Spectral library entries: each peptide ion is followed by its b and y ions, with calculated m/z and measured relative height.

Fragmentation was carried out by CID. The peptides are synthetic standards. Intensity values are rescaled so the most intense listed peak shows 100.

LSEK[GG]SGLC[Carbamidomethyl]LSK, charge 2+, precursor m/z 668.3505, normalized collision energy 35
234.145 4 y2
330.166 2 b3
339.186 1 y6²⁺
347.229 3 y3
358.682 3 b6²⁺
415.224 5 b7²⁺
495.240 1 b8²⁺
503.771 9 y8²⁺
507.260 15 y4
551.782 2 b9²⁺
568.292 13 y9²⁺
572.304 10 b4
595.298 4 b10²⁺
611.808 45 y10²⁺
620.344 5 y5
659.336 100 b5
677.365 10 y6
716.357 2 b6
764.397 30 y7
829.441 7 b7
989.472 4 b8
1006.535 8 y8
1102.556 5 b9
1135.578 3 y9
1189.588 5 b10

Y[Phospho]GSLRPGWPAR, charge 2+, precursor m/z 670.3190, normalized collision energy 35
246.156 1 y2
301.058 3 b2
342.185 1 y6²⁺
343.209 39 y3
388.090 4 b3
420.235 19 y7²⁺
476.777 14 y8²⁺
499.218 3 b8²⁺
501.174 2 b4
520.293 12 y9²⁺
529.288 10 y4
547.745 3 b9²⁺
548.804 7 y10²⁺
583.263 1 b10²⁺
586.310 4 y5
657.276 67 b5
683.362 100 y6
754.328 2 b6
811.350 9 b7
997.429 49 b8
1094.482 2 b9
1165.519 18 b10

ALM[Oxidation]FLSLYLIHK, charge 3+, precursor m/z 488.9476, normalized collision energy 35
185.128 8 b2
284.172 1 y2
332.164 3 b3
337.205 2 y5²⁺
393.747 1 y6²⁺
397.256 2 y3
437.263 3 y7²⁺
479.232 2 b4
510.340 4 y4
567.340 23 y9²⁺
640.857 100 y10²⁺
673.403 6 y5
697.399 6 y11²⁺
873.519 4 y7

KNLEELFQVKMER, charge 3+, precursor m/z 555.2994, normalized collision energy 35
175.119 5 y1
243.145 3 b2
282.152 3 y4²⁺
304.162 2 y2
307.661 2 b5²⁺
331.686 4 y5²⁺
356.229 15 b3
364.203 2 b6²⁺
395.716 4 y6²⁺
435.202 19 y3
437.737 3 b7²⁺
469.250 21 y7²⁺
485.272 11 b4
501.766 6 b8²⁺
525.792 31 y8²⁺
563.297 18 y4
590.313 21 y9²⁺
614.314 5 b5
615.348 3 b10²⁺
654.834 100 y10²⁺
662.365 19 y5
680.868 2 b11²⁺
711.376 42 y11²⁺
727.398 13 b6
745.390 5 b12²⁺
768.398 5 y12²⁺
790.424 10 y6
874.467 6 b7
937.492 4 y7
1002.525 3 b8
1050.576 1 y8
1101.594 2 b9

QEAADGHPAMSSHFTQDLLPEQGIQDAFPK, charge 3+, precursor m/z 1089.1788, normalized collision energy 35
462.271 2 y4
615.312 5 y11²⁺
705.357 3 y6
709.290 2 b7
728.396 1 y13²⁺
733.810 1 b14²⁺
784.333 1 b15²⁺
806.343 2 b8
818.441 1 y7
848.363 3 b16²⁺
849.938 1 y15²⁺
875.462 7 y8
877.380 2 b9
900.462 2 y16²⁺
905.876 4 b17²⁺
962.418 19 b18²⁺
973.997 2 y17²⁺
1003.521 7 y9
1008.420 2 b10
1018.960 82 b19²⁺
1042.526 2 y18²⁺
1067.487 5 b20²⁺
1129.558 3 y20²⁺
1132.008 2 b21²⁺
1132.563 4 y10
1182.484 1 b12
1196.037 6 b22²⁺
1229.616 100 y11
1230.597 53 y22²⁺
1279.123 16 y23²⁺
1281.090 2 b24²⁺
1342.700 14 y12
1345.119 2 b25²⁺
1347.653 1 y24²⁺
1376.163 14 y25²⁺
1402.633 2 b26²⁺
1438.151 4 b27²⁺
1455.784 4 y13
1466.612 1 b14
1504.714 5 y28²⁺
1511.685 13 b28²⁺
1570.811 3 y14
1799.917 2 y16

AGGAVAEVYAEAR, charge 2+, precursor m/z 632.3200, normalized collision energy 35
186.087 2 b3
246.156 11 y2
257.124 15 b4
354.687 3 y6²⁺
356.193 23 b5
375.199 21 y3
419.209 2 y7²⁺
427.230 15 b6
446.236 46 y4
454.727 2 y8²⁺
504.261 4 y9²⁺
539.780 6 y10²⁺
556.273 22 b7
568.291 12 y11²⁺
596.801 10 y12²⁺
609.299 67 y5
655.341 21 b8
708.367 38 y6
818.404 20 b9
837.410 54 y7
889.441 14 b10
908.447 100 y8
1007.516 24 y9
1018.484 14 b11
1089.521 2 b12
1135.574 1 y11

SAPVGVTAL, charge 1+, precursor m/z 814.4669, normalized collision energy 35
355.198 1 b4
412.219 2 b5
460.277 7 y5
511.287 23 b6
612.335 25 b7
656.398 100 y7
683.372 83 b8

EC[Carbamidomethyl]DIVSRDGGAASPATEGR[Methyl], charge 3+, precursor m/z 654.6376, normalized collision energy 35
246.156 2 y2
290.081 3 b2
322.672 27 y6²⁺
366.188 15 y7²⁺
375.199 3 y3
401.706 4 y8²⁺
405.107 1 b3
437.225 1 y9²⁺
465.736 2 y10²⁺
476.246 10 y4
488.214 2 b8²⁺
494.246 1 y11²⁺
518.192 4 b4
545.235 5 b10²⁺
547.283 9 y5
551.760 2 y12²⁺
580.754 18 b11²⁺
616.272 24 b12²⁺
617.260 4 b5
629.810 3 y13²⁺
644.336 100 y6
673.326 19 y14²⁺
708.315 1 b14²⁺
722.861 27 y15²⁺
731.368 43 y7
743.833 1 b15²⁺
779.403 6 y16²⁺
794.357 2 b16²⁺
802.405 22 y8
836.916 17 y17²⁺
858.878 3 b17²⁺
860.393 3 b7
873.442 6 y9
916.931 1 y18²⁺
930.464 4 y10
975.420 1 b8
987.485 2 y11
1032.442 1 b9
1102.512 1 y12
1160.500 2 b11
1231.537 3 b12
1318.569 5 b13

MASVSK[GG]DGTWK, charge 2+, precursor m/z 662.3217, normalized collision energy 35
203.085 5 b2
290.117 12 b3
333.192 10 y2
359.681 2 b6²⁺
389.185 4 b4
434.240 5 y3
445.705 2 b8²⁺
468.233 22 y7²⁺
476.217 2 b5
491.261 28 y4
517.767 9 y8²⁺
561.283 88 y9²⁺
589.269 1 b10²⁺
596.801 27 y10²⁺
606.288 42 y5
718.355 9 b6
833.382 15 b7
848.426 28 y6
890.404 3 b8
935.458 100 y7
991.451 7 b9
1034.526 21 y8
1121.559 24 y9
1177.531 11 b10
1192.596 5 y10

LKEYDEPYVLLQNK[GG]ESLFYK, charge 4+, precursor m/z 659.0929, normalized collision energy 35
242.186 2 b2
310.176 3 y2
325.163 1 b5²⁺
389.685 7 b6²⁺
438.211 10 b7²⁺
457.245 7 y3
461.914 1 y10³⁺
499.608 11 y11³⁺
514.774 4 y7²⁺
519.743 7 b8²⁺
532.631 19 y12³⁺
534.292 2 b4
569.277 15 b9²⁺
570.329 16 y4
571.796 9 y8²⁺
616.656 16 b14³⁺
619.337 97 y14³⁺
625.819 15 b10²⁺
635.825 17 y9²⁺
649.319 7 b5
682.361 3 b11²⁺
688.681 1 b16³⁺
692.367 38 y10²⁺
746.390 4 b12²⁺
748.909 100 y11²⁺
778.362 21 b6
786.403 8 y6
798.443 63 y12²⁺
803.412 2 b13²⁺
840.760 4 y19³⁺
875.415 3 b7
879.975 24 y13²⁺
924.481 3 b14²⁺
928.501 28 y14²⁺
989.002 2 b15²⁺
993.023 1 y15²⁺
1038.478 11 b8
1137.546 6 b9
1250.630 2 b10

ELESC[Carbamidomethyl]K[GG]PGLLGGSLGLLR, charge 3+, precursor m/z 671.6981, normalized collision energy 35
201.147 2 y3²⁺
243.134 4 b2
286.200 1 y5²⁺
288.203 5 y2
358.227 4 y7²⁺
372.177 4 b3
386.737 2 y8²⁺
401.287 9 y3
443.279 15 y9²⁺
458.309 60 y4
459.209 16 b4
499.821 3 y10²⁺
508.229 1 b8²⁺
528.332 4 y11²⁺
564.771 7 b9²⁺
571.393 15 y5
576.859 48 y12²⁺
619.239 11 b5
621.313 15 b10²⁺
649.824 8 b11²⁺
658.425 11 y6
697.928 10 y13²⁺
715.446 34 y7
721.851 4 b13²⁺
772.468 100 y8
778.393 19 b14²⁺
806.904 6 b15²⁺
821.459 27 y15²⁺
861.377 11 b6
863.446 9 b16²⁺
885.552 29 y9
919.988 2 b17²⁺
942.522 2 y17²⁺
998.636 3 y10
1128.535 4 b9
1152.710 2 y12

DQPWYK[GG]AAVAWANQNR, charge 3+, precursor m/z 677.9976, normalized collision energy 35
209.114 1 y3²⁺
244.093 17 b2
289.162 6 y2
341.146 2 b3
394.694 10 y6²⁺
417.220 7 y3
430.212 8 y7²⁺
466.717 2 b6²⁺
479.746 5 y8²⁺
502.235 4 b7²⁺
515.265 3 y9²⁺
527.225 9 b4
531.263 44 y4
537.754 7 b8²⁺
550.783 2 y10²⁺
587.288 13 b9²⁺
602.300 36 y5
622.807 21 b10²⁺
690.288 11 b5
715.846 13 b11²⁺
751.365 21 b12²⁺
753.384 9 y12²⁺
788.380 40 y6
808.386 7 b13²⁺
846.424 5 y13²⁺
859.417 19 y7
872.416 19 b14²⁺
894.950 100 y14²⁺
929.437 6 b15²⁺
932.426 3 b6
958.485 4 y8
1003.463 2 b7
1029.522 1 y9
1074.500 2 b8
1173.569 4 b9
1244.606 4 b10

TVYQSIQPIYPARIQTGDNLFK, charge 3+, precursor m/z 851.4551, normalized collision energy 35
364.187 1 b3
492.245 3 b4
521.308 2 y4
579.277 3 b5
596.328 1 y10²⁺
680.373 22 y12²⁺
692.361 7 b6
693.357 3 y6
759.409 1 b13²⁺
761.904 8 y13²⁺
794.404 3 y7
818.446 3 y14²⁺
820.420 12 b7
866.973 100 y15²⁺
922.463 20 y8
931.002 66 y16²⁺
987.544 26 y17²⁺
1031.060 59 y18²⁺
1035.547 1 y9
1095.089 19 y19²⁺
1176.621 36 y20²⁺
1193.620 5 b10
1203.626 1 b21²⁺

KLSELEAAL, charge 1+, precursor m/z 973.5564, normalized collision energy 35
458.261 3 b4
571.345 8 b5
700.388 21 b6
771.425 43 b7
842.462 100 b8
845.461 1 y8